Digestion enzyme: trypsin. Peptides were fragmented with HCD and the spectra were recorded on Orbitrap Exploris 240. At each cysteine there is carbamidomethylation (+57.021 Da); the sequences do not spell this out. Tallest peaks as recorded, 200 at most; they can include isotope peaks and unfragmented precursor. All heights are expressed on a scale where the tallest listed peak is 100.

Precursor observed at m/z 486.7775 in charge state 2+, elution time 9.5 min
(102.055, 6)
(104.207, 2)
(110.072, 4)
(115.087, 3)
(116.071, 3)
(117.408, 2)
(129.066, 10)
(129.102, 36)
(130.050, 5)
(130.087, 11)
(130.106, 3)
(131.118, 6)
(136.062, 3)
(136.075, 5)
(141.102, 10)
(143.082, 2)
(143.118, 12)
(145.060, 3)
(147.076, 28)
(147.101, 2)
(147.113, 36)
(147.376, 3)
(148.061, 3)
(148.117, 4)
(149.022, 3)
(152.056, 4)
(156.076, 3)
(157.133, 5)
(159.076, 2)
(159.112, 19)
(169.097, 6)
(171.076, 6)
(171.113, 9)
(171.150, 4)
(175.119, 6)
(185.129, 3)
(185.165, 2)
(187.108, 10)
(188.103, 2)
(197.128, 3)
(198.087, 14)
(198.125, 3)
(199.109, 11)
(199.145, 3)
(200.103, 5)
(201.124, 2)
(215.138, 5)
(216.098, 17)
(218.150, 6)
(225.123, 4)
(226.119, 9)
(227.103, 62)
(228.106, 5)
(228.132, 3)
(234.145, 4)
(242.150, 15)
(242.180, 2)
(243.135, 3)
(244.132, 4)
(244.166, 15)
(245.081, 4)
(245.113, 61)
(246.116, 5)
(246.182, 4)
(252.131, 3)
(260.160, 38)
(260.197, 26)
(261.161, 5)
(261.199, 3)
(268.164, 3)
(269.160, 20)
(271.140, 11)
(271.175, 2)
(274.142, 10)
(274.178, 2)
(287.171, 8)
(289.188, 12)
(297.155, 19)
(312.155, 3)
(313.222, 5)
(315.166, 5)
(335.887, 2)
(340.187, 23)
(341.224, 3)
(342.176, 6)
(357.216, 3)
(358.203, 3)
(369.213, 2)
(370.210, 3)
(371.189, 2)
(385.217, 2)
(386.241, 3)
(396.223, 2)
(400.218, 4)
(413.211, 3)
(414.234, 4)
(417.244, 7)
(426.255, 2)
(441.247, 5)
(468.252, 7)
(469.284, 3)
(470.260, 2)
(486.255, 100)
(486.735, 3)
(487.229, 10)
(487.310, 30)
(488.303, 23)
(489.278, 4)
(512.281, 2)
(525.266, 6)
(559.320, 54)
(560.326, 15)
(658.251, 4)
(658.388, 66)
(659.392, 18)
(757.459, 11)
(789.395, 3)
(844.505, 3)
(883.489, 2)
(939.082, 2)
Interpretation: AGSVVAAQAAK 0.99
Formula: C41H73N13O14
Theoretical neutral mass: 971.5400 Da
Error: +0.5 ppm
Share of listed intensity explained: 35%
Bonds covered: 8 of 10
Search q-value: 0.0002
Neutral mass: 971.540 Da
Interpreted peaks: b(2) at 129.066, y(1)-H2O at 129.102, y(1)-NH3 at 130.087, y(1)-H2O iso1 at 130.106, y(1) at 147.113, y(1) iso1 at 148.117, a(3) at 188.103, b(3)-H2O at 198.087, y(2)-NH3 at 201.124, b(3) at 216.098, y(2) at 218.150, internal-VAA at 242.150, internal-AAQ at 271.140, y(3)-H2O at 271.175, a(4) at 287.171, y(3) at 289.188, b(4)-H2O at 297.155, b(4) at 315.166, internal-AAQA at 342.176, internal-SVVA at 357.216, internal-VAAQ at 370.210, a(5) at 386.241, b(5)-H2O at 396.223, y(4)-NH3 at 400.218, b(5) at 414.234, y(4) at 417.244, y(6) at 559.320, y(6) iso1 at 560.326, y(7) at 658.388, y(7) iso1 at 659.392, y(8) at 757.459, y(10)-H2O at 883.489